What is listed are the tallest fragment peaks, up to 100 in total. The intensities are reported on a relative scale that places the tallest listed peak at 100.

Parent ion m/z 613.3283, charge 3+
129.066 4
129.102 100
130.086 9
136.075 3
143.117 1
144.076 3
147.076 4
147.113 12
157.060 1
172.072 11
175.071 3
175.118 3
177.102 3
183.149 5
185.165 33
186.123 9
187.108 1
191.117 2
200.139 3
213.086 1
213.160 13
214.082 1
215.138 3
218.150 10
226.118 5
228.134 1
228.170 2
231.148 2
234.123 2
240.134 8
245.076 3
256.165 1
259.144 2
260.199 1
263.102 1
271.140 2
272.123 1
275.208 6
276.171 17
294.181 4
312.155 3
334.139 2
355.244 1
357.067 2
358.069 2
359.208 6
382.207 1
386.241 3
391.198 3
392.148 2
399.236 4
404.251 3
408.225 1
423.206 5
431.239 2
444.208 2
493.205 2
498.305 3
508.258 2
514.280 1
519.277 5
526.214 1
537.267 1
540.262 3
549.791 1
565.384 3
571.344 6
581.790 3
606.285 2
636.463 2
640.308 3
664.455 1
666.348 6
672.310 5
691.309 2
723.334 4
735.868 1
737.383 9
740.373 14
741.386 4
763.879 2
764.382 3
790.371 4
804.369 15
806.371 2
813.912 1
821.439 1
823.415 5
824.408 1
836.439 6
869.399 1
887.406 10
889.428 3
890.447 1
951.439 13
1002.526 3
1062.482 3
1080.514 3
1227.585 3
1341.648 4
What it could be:
1) VLVGKNFEDVAFDEKK - 99%
Elemental formula: C84H132N20O26
Calculated mass: 1836.9622 Da
Bonds covered: 11 of 15
Source protein: Protein disulfide-isomerase (P4HB, P07237)
Taxon: Homo sapiens
Observed mass: 1836.963 Da
Order not shown by the fragments: V1-L2, G4-N6, E8-D9
What each peak is: {"129.102": "y1-18", "130.086": "y1-17", "147.113": "y1", "185.165": "a2", "213.160": "b2", "275.208": "y2", "334.139": "int AFD", "386.241": "y3-18", "392.148": "int FED", "399.236": "int VGKN", "404.251": "y3", "519.277": "y4", "666.348": "y5", "737.383": "y6", "763.879": "y13^2+", "764.382": "y13^2+ iso1", "1002.526": "b9", "1080.514": "y9", "1227.585": "y10"}

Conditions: Taxon: Homo sapiens. Recorded for this sample: material: lung tissue; clinical group: lung squamous cell carcinoma tumor; method: label-free LC-MS/MS, Q Exactive, basic reversed-phase fractionation; fraction: bRPLC fraction 07. Protein digestion was performed with trypsin. Method used for fragmentation: HCD.